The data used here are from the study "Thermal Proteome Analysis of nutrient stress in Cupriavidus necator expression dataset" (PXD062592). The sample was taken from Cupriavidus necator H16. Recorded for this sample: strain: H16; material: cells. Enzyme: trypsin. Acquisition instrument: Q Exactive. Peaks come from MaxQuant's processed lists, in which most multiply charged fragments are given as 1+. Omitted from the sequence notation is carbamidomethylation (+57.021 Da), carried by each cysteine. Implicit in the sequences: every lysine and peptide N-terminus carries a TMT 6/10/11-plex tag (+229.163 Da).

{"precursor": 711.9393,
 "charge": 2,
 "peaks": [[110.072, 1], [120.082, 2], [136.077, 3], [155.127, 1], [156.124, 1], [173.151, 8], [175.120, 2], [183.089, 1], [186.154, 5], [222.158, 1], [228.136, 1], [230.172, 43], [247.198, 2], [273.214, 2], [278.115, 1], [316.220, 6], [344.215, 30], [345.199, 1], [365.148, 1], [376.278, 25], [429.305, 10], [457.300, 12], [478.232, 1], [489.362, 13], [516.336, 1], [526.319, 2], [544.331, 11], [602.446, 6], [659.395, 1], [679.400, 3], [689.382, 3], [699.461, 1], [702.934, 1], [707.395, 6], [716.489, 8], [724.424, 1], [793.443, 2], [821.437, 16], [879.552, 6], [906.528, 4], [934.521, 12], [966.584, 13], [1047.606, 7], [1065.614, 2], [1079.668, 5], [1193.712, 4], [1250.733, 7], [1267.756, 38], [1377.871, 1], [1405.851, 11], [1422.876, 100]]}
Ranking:
1. NISYNLLK (0.99)
Chemical formula: C60[13C]8H113N13[15N]2O17
Calculated monoisotopic mass: 1421.8648 Da
Explained intensity: 79%
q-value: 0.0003
Source protein: Malic enzyme (NAD-binding) (maeA, Q0K6Z3)
Position in protein: 720-727
Taxon: Cupriavidus necator
Peptide ends: one end was not made by the enzyme
Order not fixed by the main ion series: none
Identified fragments: 136.077 imm. Y, 228.136 int(NL), 230.172 intact tag, 278.115 int(YN), 316.220 a_1, 344.215 b_1, 365.148 int(SYN), 376.278 y_1, 429.305 a_2, 457.300 b_2, 478.232 int(ISYN), 489.362 y_2, 516.336 a_3, 526.319 b_3-H2O, 544.331 b_3, 602.446 y_3, 679.400 a_4, 689.382 b_4-H2O, 699.461 y_4-NH3, 702.934 prec-H2O++, 707.395 b_4, 716.489 y_4, 793.443 a_5, 821.437 b_5, 879.552 y_5, 906.528 a_6, 934.521 b_6, 966.584 y_6, 1047.606 b_7, 1079.668 y_7, 1422.876 prec